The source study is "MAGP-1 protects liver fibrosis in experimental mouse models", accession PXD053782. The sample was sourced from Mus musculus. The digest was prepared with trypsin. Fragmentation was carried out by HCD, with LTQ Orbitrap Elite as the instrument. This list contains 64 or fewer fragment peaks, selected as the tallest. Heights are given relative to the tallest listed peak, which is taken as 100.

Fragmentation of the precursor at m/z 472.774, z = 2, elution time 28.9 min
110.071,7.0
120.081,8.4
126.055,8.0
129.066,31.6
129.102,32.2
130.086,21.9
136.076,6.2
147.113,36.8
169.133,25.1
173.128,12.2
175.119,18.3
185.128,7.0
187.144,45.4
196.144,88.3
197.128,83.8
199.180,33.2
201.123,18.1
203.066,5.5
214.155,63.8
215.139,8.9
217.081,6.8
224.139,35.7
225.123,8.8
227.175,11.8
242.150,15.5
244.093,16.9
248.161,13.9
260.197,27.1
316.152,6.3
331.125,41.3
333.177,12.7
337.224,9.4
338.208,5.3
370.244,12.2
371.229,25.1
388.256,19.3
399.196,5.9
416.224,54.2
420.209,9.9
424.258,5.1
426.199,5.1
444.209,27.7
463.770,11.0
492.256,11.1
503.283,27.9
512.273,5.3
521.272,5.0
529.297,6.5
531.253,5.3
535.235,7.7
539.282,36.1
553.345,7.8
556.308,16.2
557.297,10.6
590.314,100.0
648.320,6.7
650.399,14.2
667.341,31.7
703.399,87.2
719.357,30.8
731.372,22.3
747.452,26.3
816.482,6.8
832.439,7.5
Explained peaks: 129.102 (y1-H2O) | 130.086 (y1-NH3) | 147.113 (y1) | 173.128 (internal-LS-CO) | 199.180 (internal-IL-CO) | 201.123 (internal-LS) | 203.066 (internal-SD) | 214.155 (a2) | 224.139 (b2-H2O) | 225.123 (b2-NH3) | 227.175 (internal-IL) | 242.150 (b2) | 244.093 (internal-DQ) | 260.197 (y2) | 316.152 (internal-LSD) | 331.125 (internal-SDQ) | 337.224 (b3-H2O) | 338.208 (b3-NH3) | 370.244 (y3-H2O) | 371.229 (y3-NH3) | 388.256 (y3) | 424.258 (b4-H2O) | 444.209 (internal-LSDQ) | 463.770 (prec-H2O++) | 503.283 (y4) | 529.297 (a5) | 539.282 (b5-H2O) | 557.297 (b5) | 590.314 (y5) | 667.341 (b6-H2O) | 703.399 (y6) | 816.482 (y7)
Possible identities:
1. QILSDQLK - 0.99
Mods: none
Molecular formula: C41H73N11O14
Protein: Intersectin-1 (Itsn1, Q9Z0R4)
Species: Mus musculus